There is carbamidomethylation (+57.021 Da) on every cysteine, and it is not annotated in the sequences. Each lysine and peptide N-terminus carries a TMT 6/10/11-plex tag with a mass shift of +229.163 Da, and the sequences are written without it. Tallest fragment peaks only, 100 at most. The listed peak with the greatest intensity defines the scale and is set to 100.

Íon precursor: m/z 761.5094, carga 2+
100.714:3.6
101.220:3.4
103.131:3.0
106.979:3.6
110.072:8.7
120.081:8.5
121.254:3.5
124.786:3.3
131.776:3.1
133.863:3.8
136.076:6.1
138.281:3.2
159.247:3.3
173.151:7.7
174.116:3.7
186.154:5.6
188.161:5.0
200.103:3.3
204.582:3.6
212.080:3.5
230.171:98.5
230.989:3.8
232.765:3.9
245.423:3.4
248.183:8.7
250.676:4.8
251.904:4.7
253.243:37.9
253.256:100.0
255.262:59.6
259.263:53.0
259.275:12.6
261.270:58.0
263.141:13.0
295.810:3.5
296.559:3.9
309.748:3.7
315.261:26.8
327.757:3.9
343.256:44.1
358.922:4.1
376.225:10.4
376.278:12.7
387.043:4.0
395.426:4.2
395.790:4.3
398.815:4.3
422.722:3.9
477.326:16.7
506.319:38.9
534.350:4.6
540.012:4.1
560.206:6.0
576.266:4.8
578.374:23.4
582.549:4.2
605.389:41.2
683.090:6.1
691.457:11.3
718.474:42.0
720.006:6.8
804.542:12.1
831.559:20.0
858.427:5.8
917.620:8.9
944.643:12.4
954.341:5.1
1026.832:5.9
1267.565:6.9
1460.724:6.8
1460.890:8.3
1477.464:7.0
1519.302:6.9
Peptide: LYVLLITTK - 0.99
Modifications: only the fixed ones
Theoretical neutral mass: 1520.9947 Da
Share of listed intensity explained: 43%
Bonds covered: 8 of 8
Source protein: Coatomer subunit delta (MGAL_10B042941, A0A8B6E248)
Position in protein: 76-84
Stretches of unproven order: none
Labelled peaks: 136.076 (immonium Y) | 230.171 (whole tag) | 315.261 (a1) | 343.256 (b1) | 376.225 (internal YVL) | 376.278 (y1) | 477.326 (y2) | 506.319 (b2) | 578.374 (y3) | 605.389 (b3) | 691.457 (y4) | 718.474 (b4) | 804.542 (y5) | 831.559 (b5) | 917.620 (y6) | 944.643 (b6)

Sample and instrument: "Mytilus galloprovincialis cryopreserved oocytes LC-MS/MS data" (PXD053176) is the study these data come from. Sampled organism(s): Mytilus galloprovincialis. The sample: material: oocytes; multiplexed conditions: seawater control, DMSO 1.5 M, ethylene glycol 1.5 M, each cryoprotectant with flash freezing or monitored slow freezing; fraction: 8. Proteolysis was carried out with trypsin. Instrument of acquisition: LTQ Orbitrap Elite.